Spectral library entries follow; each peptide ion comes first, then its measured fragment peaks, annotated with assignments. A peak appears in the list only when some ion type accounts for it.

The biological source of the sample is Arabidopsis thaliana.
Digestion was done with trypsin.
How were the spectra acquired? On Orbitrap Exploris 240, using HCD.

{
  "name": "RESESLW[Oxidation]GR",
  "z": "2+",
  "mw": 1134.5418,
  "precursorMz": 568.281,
  "moz": [112.087, 129.114, 157.108, 158.093, 159.092, 175.119, 215.115, 232.141, 269.122, 417.189, 502.231, 559.273, 559.766, 589.255, 634.328, 674.349, 685.317, 702.343, 763.381, 850.406, 904.421, 961.440, 962.427, 979.454],
  "rel": [15, 6, 14, 31, 5, 50, 17, 11, 5, 8, 12, 27, 100, 7, 15, 8, 6, 38, 5, 18, 12, 11, 11, 26],
  "label": ["immonium R-NH3", "a1+", "y1-H2O+", "y1-NH3+", "immonium W", "y1+", "y2-NH3+", "y2+", "b2-NH3+", "y3-NH3+", "b4+", "precursor-H2O++", "precursor-NH3++", "b5+", "y5+", "a6+", "b6-NH3+", "b6+", "y6+", "y7+", "b7+", "b8+", "y8-NH3+", "y8+"]
}
Estimated probability: 90%